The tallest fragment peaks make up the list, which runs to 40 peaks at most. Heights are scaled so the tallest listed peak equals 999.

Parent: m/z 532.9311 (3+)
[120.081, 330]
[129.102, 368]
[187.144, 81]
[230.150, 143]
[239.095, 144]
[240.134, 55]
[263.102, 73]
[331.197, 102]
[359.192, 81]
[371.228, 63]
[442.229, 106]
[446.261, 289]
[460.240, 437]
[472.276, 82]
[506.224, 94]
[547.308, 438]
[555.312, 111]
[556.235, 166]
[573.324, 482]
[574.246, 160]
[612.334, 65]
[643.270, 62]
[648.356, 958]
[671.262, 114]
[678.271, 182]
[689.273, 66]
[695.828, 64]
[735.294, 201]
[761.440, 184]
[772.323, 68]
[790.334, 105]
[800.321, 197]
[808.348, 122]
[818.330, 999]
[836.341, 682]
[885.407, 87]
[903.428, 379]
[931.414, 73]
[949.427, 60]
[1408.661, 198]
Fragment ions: 120.081 (F immonium); 230.150 (TK internal); 263.102 (b2+); 331.197 (TTK internal); 359.192 (TKE internal); 371.228 (KEL internal); 446.261 (y4+); 460.240 (TTKE internal); 472.276 (TKEL internal); 506.224 (b4+); 547.308 (y5+); 648.356 (y6+); 678.271 (b6+); 695.828 (b13-H2O++); 735.294 (b7+); 761.440 (y7+); 808.348 (a8+); 818.330 (b8-H2O+); 836.341 (b8+); 931.414 (b9-H2O+); 949.427 (b9+); 1408.661 (b13+)
Suggested sequence: FDKDGDGTITTKELG (99%)
Mods: none | Calculated monoisotopic mass: 1595.7679 Da | Error: +2.2 ppm | Bond coverage: 9 of 14 | Species: Homo sapiens | Observed mass: 1595.771 Da | Residues whose order the peaks leave open: F1-D2, K3-D4, G5-D6, K12-E13, L14-G15

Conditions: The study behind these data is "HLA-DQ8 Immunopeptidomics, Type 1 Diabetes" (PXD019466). Biological source: Homo sapiens. The sample: material: B lymphoblastoid cells (EBV-transformed), HLA-DQ8 immunopurified peptides; extract: anti-HLA-DQ immunoaffinity, acid elution. Measurement was carried out with no protease digestion. The spectra were recorded on Orbitrap Fusion.